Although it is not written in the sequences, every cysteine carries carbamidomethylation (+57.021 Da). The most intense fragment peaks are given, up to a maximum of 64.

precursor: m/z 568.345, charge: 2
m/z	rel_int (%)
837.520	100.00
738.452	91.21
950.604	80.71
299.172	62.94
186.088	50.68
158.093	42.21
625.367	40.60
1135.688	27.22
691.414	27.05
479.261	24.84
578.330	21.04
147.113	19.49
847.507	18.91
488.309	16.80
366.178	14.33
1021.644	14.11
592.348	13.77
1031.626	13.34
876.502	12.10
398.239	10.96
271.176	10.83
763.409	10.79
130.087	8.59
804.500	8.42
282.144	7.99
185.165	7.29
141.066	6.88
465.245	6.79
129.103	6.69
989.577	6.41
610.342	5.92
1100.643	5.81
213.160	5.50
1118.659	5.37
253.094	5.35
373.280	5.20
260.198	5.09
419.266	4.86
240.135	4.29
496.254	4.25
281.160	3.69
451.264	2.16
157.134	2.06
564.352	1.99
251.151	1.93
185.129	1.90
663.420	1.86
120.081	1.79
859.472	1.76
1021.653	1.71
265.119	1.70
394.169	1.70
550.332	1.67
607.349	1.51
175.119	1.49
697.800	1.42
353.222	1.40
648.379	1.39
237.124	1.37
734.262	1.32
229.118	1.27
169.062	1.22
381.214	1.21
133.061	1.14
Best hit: NALVLHDLIK
Match probability: 0.99
Modified residues: none
Molecular formula: C52H90N14O14
Theoretical neutral mass: 1134.6761 Da
Intensity explained: 82%
Cleavages seen: 9 of 9
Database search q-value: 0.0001
Neutral mass: 1134.675 Da
Residues whose order the peaks leave open: none
Peaks accounted for: [(147.113, "y1+ +K"), (260.198, "y2+ +I"), (373.280, "y3+ +L"), (488.309, "y4+ +D"), (625.367, "y5+ +H"), (738.452, "y6+ +L"), (837.520, "y7+ +V"), (419.266, "y7++"), (950.604, "y8+ +L"), (1021.644, "y9+ +A"), (186.088, "b2+ +NA"), (299.172, "b3+ +L"), (398.239, "b4+ +V"), (648.379, "b6+ +LH"), (763.409, "b7+ +D"), (876.502, "b8+ +L"), (989.577, "b9+ +I"), (129.103, "y1-H2O+"), (130.087, "y1-NH3+"), (169.062, "b2-NH3+"), (281.160, "b3-H2O+"), (282.144, "b3-NH3+"), (381.214, "b4-NH3+"), (859.472, "b8-NH3+"), (158.093, "a2+"), (271.176, "a3+"), (1135.688, "p+"), (157.134, "internal-AL-CO"), (185.129, "internal-AL"), (185.165, "internal-LV-CO"), (213.160, "internal-LV"), (229.118, "internal-DL"), (251.151, "internal-LH"), (253.094, "internal-HD"), (366.178, "internal-LHD"), (465.245, "internal-VLHD"), (479.261, "internal-LHDL")]

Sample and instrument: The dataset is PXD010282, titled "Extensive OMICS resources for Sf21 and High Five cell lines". Species in the dataset: Spodoptera frugiperda and Trichoplusia ni. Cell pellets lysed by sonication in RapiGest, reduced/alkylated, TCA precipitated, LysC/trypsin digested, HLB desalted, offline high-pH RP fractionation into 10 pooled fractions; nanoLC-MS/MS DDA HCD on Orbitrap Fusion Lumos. Experimental condition: strain: High Five; material: cells; extract: tryptic peptides, high pH reversed-phase prefractionated; method: MaxQuant Andromeda peak list, HCD FTMS. The protease here was trypsin. Processing: isotope clusters collapsed and converted to charge 1; other peaks left as measured.